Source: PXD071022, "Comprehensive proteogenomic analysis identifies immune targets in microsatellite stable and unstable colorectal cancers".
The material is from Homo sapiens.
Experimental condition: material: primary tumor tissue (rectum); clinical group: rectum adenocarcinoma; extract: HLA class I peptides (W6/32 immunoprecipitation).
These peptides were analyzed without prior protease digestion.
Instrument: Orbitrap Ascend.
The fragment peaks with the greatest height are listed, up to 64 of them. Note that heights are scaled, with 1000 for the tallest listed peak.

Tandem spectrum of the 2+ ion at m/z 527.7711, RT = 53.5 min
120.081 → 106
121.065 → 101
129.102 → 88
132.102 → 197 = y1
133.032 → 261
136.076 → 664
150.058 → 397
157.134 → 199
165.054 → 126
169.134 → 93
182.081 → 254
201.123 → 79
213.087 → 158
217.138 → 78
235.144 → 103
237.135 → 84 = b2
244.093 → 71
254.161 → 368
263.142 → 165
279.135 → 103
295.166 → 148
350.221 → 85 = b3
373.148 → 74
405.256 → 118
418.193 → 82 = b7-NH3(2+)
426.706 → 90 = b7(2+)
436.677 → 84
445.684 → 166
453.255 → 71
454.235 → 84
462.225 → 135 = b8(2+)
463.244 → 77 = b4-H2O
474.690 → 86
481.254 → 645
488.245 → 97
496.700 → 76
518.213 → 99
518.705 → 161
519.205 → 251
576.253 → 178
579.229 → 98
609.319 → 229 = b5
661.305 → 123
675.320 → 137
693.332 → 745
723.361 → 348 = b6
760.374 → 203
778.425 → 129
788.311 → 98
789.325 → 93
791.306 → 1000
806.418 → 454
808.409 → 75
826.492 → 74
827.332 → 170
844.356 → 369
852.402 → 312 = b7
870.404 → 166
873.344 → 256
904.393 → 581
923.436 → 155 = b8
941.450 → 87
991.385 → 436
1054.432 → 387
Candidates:
  HVIMQNEAL | 0.99
Monoisotopic mass: 1053.5277 Da; Intensity explained: 14%; Species: Homo sapiens